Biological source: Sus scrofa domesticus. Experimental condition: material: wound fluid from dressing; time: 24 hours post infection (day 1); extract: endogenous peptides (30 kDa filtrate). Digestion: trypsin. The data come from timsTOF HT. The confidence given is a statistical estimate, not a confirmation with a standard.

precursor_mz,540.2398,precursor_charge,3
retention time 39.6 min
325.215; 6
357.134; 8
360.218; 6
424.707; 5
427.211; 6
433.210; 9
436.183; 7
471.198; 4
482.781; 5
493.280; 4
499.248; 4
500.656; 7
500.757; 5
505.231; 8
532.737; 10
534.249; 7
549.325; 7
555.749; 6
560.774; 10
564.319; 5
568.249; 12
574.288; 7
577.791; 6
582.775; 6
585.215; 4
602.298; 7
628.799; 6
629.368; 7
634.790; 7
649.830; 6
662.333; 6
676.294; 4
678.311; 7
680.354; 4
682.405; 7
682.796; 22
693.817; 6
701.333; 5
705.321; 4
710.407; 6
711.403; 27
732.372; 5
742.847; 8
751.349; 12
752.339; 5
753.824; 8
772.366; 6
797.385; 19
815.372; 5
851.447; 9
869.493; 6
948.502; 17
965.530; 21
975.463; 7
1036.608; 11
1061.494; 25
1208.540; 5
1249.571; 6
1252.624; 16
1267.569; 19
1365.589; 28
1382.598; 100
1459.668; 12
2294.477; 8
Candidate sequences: not identified
Measured neutral mass: 1617.698 Da